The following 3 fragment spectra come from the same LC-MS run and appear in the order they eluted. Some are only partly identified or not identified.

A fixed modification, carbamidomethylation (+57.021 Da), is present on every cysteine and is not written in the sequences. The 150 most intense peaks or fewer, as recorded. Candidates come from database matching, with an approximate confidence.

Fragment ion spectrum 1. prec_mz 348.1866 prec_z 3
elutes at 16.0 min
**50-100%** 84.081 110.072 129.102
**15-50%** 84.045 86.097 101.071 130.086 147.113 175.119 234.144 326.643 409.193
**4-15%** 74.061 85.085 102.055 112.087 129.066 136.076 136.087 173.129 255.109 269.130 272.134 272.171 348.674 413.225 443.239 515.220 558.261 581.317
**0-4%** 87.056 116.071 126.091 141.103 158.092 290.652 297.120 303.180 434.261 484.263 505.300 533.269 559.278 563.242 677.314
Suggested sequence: DRHQASISK via the M+1 peak
Estimated probability: 99%
Cleavages seen: 6 of 8
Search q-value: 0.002
Protein: Nesprin-2 (Syne2, Q6ZWQ0)
Fragment ions: 74.061 = y1++ | 84.045 = imm(Q-NH3) | 84.081 = imm(K-NH3) | 85.085 = imm(K-NH3) isotope | 86.097 = imm(L/I) | 101.071 = imm(Q) | 110.072 = imm(H) | 112.087 = imm(R-NH3) | 129.102 = y1-H2O | 130.086 = y1-NH3 | 147.113 = y1 | 234.144 = y2 | 255.109 = b2-NH3 | 269.130 = b4++ | 272.134 = b2 | 409.193 = b3 | 434.261 = y4 | 505.300 = y5 | 677.314 = b6-H2O

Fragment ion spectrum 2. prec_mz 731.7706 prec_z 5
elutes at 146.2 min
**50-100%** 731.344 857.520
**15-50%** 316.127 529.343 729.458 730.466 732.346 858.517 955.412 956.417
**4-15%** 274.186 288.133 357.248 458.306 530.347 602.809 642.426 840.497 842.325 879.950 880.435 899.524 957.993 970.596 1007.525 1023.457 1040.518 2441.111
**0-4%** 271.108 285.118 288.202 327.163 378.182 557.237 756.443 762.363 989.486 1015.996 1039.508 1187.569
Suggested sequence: SQHTDDSALLVSLSGLDGVSCVATRPHSSAFTPLK via the M+1 peak
Estimated probability: 60%
Fragment ions: 285.118 = b5++ | 357.248 = y3 | 842.325 = b8 | 879.950 = y16++ | 955.412 = b9 | 956.417 = b9 isotope | 957.993 = y18++

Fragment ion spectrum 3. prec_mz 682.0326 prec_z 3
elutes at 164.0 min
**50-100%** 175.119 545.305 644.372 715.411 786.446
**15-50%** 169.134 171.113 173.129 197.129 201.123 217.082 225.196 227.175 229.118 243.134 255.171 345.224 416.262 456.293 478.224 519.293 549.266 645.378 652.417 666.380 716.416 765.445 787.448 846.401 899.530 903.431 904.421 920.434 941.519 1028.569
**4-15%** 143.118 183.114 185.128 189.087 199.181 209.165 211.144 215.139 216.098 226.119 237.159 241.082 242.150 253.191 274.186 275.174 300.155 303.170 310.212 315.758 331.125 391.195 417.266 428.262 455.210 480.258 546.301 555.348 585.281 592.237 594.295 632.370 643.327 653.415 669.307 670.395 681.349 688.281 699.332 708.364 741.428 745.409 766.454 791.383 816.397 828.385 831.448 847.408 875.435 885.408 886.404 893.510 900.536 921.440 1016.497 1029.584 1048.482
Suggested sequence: [+42.0106]-LVSQDNFGLELAAVEAAVR
Estimated probability: 70%
Fragment ions: 143.118 = internal GL-CO | 171.113 = internal GL | 175.119 = y1 | 185.128 = internal LA | 201.123 = internal VE-CO | 215.139 = internal LE-CO | 216.098 = internal SQ | 227.175 = a2 | 229.118 = internal VE | 237.159 = b2-H2O | 242.150 = internal AAV | 243.134 = internal LE | 255.171 = b2 | 274.186 = y2 | 300.155 = internal GLE | 331.125 = internal SQD | 345.224 = y3 | 416.262 = y4 | 417.266 = y4 isotope | 545.305 = y5 | 585.281 = b5 | 644.372 = y6 | 645.378 = y6 isotope | 699.332 = b6 | 715.411 = y7 | 716.416 = y7 isotope | 786.446 = y8 | 787.448 = y8 isotope | 828.385 = b7-H2O | 846.401 = b7 | 847.408 = b7 isotope | 885.408 = b8-H2O | 886.404 = b8-NH3 | 899.530 = y9 | 900.536 = y9 isotope | 903.431 = b8 | 1016.497 = b9 | 1028.569 = y10

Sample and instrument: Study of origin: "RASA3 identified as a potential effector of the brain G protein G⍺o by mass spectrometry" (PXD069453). Sample from Mus musculus. Sample conditions: material: whole brain lysate immunoprecipitate; treatment: anti-Gαo IP, GDP; dose: 100 µM nucleotide; extract: gel plug in-gel tryptic digest. Protease: trypsin. The mass spectrometer was Q Exactive Plus.